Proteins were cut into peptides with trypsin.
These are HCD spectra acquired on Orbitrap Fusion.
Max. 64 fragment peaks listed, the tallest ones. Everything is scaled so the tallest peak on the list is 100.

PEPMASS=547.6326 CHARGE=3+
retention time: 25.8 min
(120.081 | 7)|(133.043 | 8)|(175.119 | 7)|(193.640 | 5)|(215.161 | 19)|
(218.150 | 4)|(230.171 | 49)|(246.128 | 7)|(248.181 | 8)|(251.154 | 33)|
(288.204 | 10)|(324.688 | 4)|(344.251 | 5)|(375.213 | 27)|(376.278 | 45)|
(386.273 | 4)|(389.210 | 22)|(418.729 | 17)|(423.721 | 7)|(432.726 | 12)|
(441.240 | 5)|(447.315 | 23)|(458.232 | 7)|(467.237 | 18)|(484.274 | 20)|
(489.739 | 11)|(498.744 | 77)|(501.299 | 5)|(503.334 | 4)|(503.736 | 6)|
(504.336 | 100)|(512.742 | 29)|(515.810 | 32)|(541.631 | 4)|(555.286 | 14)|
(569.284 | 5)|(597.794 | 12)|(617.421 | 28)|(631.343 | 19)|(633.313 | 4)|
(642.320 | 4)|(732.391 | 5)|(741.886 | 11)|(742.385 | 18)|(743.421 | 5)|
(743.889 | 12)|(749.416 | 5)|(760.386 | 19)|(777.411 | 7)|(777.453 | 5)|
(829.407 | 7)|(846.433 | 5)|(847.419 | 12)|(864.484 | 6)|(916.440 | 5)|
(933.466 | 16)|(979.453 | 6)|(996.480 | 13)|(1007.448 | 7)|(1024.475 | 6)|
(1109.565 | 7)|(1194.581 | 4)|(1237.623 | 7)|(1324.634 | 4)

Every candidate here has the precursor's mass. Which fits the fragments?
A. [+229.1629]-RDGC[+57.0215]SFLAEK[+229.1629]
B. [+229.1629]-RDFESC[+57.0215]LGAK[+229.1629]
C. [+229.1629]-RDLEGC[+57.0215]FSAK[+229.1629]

Pick B, [+229.1629]-RDFESC[+57.0215]LGAK[+229.1629]. The counts of b and y ions that match are 6 for A, 20 for B and 10 for C.

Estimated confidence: 99%
Fragment annotation:
immonium F 120.081
immonium C(cam) 133.043
b1++ 193.640
intact tag 230.171
b2++ 251.154
b3++ 324.688
y1 376.278
b1 386.273
b4++ 389.210
b5-H2O++ 423.721
b5++ 432.726
y2 447.315
b2-NH3 484.274
b2 501.299
b6-H2O++ 503.736
y3 504.336
b6++ 512.742
prec-H2O+++ 541.631
b7++ 569.284
b8++ 597.794
y4 617.421
b3-NH3 631.343
b9++ 633.313
a4 749.416
b4-NH3 760.386
b4 777.411
y5 777.453
b5-H2O 846.433
b5-NH3 847.419
y6 864.484
a6 996.480
b6-NH3 1007.448
b6 1024.475
b8 1194.581
y9-H2O 1237.623